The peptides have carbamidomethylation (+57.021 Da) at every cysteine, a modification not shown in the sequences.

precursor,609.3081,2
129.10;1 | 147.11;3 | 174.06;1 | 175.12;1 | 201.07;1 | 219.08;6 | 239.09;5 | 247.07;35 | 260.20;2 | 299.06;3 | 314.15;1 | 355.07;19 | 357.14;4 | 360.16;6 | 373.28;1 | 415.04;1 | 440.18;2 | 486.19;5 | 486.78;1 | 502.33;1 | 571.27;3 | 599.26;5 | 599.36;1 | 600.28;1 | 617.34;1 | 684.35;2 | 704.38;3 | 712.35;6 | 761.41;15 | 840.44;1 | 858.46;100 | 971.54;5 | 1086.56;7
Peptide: MDLPGSDEILK
Match probability: 99%
Error: +0.6 ppm | Explained intensity: 76% | Backbone bonds with an ion: 9 of 10 | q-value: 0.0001 | Protein: GTP-binding protein 10 homolog (LOC113504435, A0A7E5WQ93)
What each peak is:
y1: 147.11
y2: 260.20
y3: 373.28
y4: 502.33
y6: 704.38
y7: 761.41
y8: 858.46
y9: 971.54
y10: 1086.56
b2: 247.07
b3: 360.16
y1-H2O: 129.10
y8-H2O: 840.44
a2: 219.08
int. PGSD: 357.14

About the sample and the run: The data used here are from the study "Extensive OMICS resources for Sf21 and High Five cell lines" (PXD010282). The study's record names Spodoptera frugiperda and Trichoplusia ni. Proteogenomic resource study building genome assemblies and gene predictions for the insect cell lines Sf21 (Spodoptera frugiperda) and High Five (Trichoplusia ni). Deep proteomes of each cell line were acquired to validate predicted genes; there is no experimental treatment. Experimental condition: strain: High Five; material: cells; extract: tryptic peptides, high pH reversed-phase prefractionated; method: MaxQuant Andromeda peak list, HCD FTMS. Proteins were cut into peptides with trypsin. Multiply charged fragments may be listed at their singly charged m/z, since the data were charge-deconvoluted.